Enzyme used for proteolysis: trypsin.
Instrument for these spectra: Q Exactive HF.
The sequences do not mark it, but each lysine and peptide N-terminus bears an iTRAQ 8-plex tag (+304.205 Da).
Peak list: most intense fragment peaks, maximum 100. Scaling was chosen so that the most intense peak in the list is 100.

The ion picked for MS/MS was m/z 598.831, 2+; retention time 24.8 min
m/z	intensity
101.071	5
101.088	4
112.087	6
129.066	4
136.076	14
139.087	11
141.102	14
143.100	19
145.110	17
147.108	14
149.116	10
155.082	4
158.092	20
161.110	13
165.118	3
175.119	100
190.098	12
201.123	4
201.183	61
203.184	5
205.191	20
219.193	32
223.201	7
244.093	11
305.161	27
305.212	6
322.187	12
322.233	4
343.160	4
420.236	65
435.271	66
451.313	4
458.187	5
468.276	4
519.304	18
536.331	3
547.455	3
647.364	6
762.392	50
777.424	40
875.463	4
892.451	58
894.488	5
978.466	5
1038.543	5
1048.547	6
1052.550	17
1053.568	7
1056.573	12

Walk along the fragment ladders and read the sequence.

Precursor record: m/z 598.831 | charge 2+ | neutral mass 1195.647 Da.

For the y series, read from the C-terminus and start from water plus a proton (19.018):
y1 175.119: +156.101 = R
y2 322.187: +147.068 = F
y3 435.271: +113.084 = L/I
y ion 777.424: +342.153 = a gap, not read here
From the last y ion up to MH+: 419.23 = D with the terminal +304.21

b series (read from the N-terminus; start 1.007, a proton):
b1 420.236: +419.229 = D with the terminal +304.21
b2 519.304: +99.068 = V
b3 647.364: +128.060 = Q
b4 762.392: +115.028 = D
b5 875.463: +113.071 = L/I
Beyond the last b ion, up to the whole peptide (MH+, less water): 303.18 = maybe F + R; order not shown

The peptide matched here is DVQDIFR; its mass is calculated as 1195.650 Da. The masses do not tell L from I, so that choice is not read from the ladders.

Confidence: very high
Assignments: 175.12 y1+ | 322.19 y2+ | 435.27 y3+ | 777.42 y6+ | 420.24 b1+ | 519.30 b2+ | 647.36 b3+ | 762.39 b4+ | 875.46 b5+ | 158.09 y1-NH3+ | 305.16 y2-NH3+ | 244.09 internal-QD | 343.16 internal-VQD | 101.07 Q immonium | 112.09 R-NH3 immonium | 305.21 cleaved tag